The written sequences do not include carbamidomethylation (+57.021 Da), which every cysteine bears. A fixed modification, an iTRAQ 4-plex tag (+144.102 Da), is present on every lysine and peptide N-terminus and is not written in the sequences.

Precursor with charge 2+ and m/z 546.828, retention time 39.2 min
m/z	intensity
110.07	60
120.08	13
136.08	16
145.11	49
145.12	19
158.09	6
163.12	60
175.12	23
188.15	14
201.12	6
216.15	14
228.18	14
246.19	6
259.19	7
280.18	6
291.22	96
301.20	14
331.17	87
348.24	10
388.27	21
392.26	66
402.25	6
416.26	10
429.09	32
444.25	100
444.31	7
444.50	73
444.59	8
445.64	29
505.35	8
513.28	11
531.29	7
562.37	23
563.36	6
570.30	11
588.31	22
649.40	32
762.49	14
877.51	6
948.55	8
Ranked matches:
* ADLSGITK [99%]
Calculated monoisotopic mass: 1091.6430 Da
Intensity explained: 47%
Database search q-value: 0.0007
Observed mass: 1091.641 Da
Order not fixed by the main ion series: none
Ions assigned:
m/z 145.11: whole tag
m/z 188.15: a(1)
m/z 201.12: internal LS
m/z 216.15: b(1)
m/z 291.22: y(1)
m/z 331.17: b(2)
m/z 392.26: y(2)
m/z 416.26: a(3)
m/z 505.35: y(3)
m/z 513.28: b(4)-H2O
m/z 531.29: b(4)
m/z 562.37: y(4)
m/z 570.30: b(5)-H2O
m/z 588.31: b(5)
m/z 649.40: y(5)
m/z 762.49: y(6)
m/z 877.51: y(7)

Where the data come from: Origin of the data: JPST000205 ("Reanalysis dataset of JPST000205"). The specimen is from Homo sapiens. Experimental condition: strain: HCT116; material: cells; health: colorectal cancer; itraq mix: metastatic clone (116, 117) vs non-metastatic parent clone (114, 115). Digestion was done with trypsin. The measurements were made on LTQ Orbitrap Velos.